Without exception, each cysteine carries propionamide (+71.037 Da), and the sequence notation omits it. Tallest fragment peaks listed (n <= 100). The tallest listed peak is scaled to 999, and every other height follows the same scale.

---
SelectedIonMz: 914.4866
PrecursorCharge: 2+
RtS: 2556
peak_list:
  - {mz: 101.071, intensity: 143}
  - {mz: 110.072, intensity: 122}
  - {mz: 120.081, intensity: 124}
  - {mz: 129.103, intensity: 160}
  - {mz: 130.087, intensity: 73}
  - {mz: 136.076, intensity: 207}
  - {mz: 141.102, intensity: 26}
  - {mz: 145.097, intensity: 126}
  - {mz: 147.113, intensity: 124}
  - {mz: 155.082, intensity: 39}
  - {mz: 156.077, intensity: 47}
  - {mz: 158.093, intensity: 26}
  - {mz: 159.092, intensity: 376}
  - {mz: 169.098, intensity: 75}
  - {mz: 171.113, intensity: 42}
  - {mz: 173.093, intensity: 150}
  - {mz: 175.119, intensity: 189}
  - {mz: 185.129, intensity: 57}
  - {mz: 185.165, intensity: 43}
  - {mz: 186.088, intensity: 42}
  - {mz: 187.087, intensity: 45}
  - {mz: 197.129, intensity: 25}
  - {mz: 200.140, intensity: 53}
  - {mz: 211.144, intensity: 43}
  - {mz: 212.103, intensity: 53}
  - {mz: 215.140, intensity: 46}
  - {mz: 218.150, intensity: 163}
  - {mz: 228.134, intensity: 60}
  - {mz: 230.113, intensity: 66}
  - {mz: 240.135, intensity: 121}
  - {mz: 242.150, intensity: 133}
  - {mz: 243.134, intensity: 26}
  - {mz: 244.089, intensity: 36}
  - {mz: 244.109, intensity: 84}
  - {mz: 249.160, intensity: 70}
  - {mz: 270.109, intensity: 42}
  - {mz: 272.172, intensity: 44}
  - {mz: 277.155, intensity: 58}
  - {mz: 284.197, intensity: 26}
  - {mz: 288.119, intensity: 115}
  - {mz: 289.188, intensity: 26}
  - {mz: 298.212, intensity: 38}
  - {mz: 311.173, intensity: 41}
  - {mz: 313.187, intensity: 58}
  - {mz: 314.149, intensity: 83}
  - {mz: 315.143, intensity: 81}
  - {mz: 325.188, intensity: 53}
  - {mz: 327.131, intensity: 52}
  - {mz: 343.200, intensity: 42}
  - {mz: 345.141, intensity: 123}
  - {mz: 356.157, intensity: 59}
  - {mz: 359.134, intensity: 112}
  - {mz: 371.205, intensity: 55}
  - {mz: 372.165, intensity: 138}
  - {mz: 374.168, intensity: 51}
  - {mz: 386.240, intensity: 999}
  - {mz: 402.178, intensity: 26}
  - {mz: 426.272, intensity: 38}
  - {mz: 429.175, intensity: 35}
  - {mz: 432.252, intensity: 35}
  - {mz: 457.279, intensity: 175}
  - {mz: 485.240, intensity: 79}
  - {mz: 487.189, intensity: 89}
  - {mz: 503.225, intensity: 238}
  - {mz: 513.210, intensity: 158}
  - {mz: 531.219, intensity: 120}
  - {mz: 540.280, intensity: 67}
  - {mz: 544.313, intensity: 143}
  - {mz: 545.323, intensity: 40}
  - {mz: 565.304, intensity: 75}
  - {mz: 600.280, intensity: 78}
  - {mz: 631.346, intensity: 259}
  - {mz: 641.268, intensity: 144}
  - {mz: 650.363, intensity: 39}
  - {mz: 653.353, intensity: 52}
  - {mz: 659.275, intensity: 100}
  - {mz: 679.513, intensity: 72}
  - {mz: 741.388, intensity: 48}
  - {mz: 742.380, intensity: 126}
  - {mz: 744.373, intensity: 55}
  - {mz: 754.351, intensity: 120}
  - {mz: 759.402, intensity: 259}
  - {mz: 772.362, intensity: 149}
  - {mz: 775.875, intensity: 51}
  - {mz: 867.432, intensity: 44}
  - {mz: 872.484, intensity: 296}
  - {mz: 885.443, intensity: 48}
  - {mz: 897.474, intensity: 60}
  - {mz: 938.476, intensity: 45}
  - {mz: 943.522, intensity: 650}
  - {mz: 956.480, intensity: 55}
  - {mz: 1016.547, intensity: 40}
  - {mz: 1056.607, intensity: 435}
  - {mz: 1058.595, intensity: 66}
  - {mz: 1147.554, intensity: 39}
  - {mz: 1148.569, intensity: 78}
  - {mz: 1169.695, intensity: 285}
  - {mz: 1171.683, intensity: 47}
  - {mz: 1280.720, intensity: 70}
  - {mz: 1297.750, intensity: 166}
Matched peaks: {"101.071": "Q immonium", "129.103": "y_1-H2O", "130.087": "y_1-NH3", "141.102": "internal AP-CO", "145.097": "a_2", "147.113": "y_1", "155.082": "b_2-H2O", "159.092": "W immonium", "169.098": "internal AP", "173.093": "b_2", "185.129": "internal IA", "200.140": "y_2-H2O", "218.150": "y_2", "240.135": "internal APA", "242.150": "internal QL", "244.109": "internal GW", "270.109": "b_3-H2O", "288.119": "b_3", "289.188": "y_3", "298.212": "internal LIA", "311.173": "internal APAA", "313.187": "internal AIQ", "315.143": "internal WQ", "327.131": "b_4-H2O", "345.141": "b_4", "359.134": "internal DGW", "372.165": "internal GWQ", "374.168": "internal QSSA", "386.240": "y_4", "426.272": "internal QLIA", "457.279": "y_5", "503.225": "a_5", "513.210": "b_5-H2O", "531.219": "b_5", "544.313": "y_6", "631.346": "y_7", "641.268": "b_6-H2O", "659.275": "b_6", "741.388": "y_8-H2O", "742.380": "y_8-NH3", "744.373": "a_7", "754.351": "b_7-H2O", "759.402": "y_8", "772.362": "b_7", "867.432": "b_8-H2O", "872.484": "y_9", "885.443": "b_8", "938.476": "b_9-H2O", "943.522": "y_10", "956.480": "b_9", "1056.607": "y_11", "1169.695": "y_12", "1280.720": "y_13-NH3", "1297.750": "y_13"}
Assignment: TADGWQLIAIQSSAPAAK 99%
Modified residues: none; Monoisotopic mass: 1826.9527 Da; Mass error: +3.3 ppm; Bond coverage: 16 of 17; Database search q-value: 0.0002; Neutral mass: 1826.959 Da; Residues whose order the peaks leave open: T1-A2

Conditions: Protein cleavage by trypsin. The instrument used was Q Exactive.